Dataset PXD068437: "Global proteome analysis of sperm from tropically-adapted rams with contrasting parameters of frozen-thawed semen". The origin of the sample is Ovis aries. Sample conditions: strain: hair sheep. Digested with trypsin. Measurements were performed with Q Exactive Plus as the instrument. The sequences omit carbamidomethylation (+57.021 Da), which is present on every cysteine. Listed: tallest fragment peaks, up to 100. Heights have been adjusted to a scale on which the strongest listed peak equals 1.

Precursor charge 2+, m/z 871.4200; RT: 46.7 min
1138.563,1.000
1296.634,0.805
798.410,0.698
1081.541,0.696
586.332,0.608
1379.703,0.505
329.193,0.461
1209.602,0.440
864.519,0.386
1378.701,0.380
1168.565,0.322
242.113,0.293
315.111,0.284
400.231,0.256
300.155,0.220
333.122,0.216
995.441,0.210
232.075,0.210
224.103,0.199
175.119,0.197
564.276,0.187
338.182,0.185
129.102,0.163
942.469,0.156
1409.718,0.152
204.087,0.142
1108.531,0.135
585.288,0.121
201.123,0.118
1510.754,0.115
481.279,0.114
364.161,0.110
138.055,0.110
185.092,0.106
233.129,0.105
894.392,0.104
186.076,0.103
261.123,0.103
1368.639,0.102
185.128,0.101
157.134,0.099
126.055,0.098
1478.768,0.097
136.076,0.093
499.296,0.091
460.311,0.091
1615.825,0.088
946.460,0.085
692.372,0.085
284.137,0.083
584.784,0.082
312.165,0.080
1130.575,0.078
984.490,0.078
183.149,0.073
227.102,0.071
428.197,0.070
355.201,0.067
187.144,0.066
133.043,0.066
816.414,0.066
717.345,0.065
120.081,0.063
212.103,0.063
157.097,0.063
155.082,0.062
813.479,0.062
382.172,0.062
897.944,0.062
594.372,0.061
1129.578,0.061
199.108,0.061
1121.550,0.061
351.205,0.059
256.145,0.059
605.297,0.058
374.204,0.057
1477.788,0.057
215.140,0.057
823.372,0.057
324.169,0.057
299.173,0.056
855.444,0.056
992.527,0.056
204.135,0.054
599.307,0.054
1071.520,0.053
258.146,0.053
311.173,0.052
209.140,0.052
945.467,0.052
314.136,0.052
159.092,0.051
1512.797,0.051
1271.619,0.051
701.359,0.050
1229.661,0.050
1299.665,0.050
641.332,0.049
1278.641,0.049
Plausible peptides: {"ACTISAGPWPDSVAPGR": 0.99}
Mods: only the fixed ones | Formula: C75H116N22O24S | Calculated mass: 1740.8254 Da | Precursor error: +0.1 ppm | Share of listed intensity explained: 48% | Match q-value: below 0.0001 | Neutral mass: 1740.825 Da | Residues the ladder does not order: A1-C2, P15-G16
Peak identities: 133.043 is imm C(cam) | 155.082 is internal GP | 159.092 is imm W | 175.119 is y1 | 187.144 is internal TI-CO | 201.123 is internal IS | 215.140 is internal TI | 232.075 is b2 | 256.145 is internal PW-CO | 258.146 is internal SVA | 284.137 is internal PW | 312.165 is y3-NH3 | 315.111 is b3-H2O | 329.193 is y3 | 333.122 is b3 | 400.231 is y4 | 428.197 is b4-H2O | 499.296 is y5 | 586.332 is y6 | 605.297 is y12(2+) | 701.359 is y7 | 798.410 is y8 | 984.490 is y9 | 1081.541 is y10 | 1138.563 is y11 | 1209.602 is y12 | 1296.634 is y13 | 1409.718 is y14 | 1510.754 is y15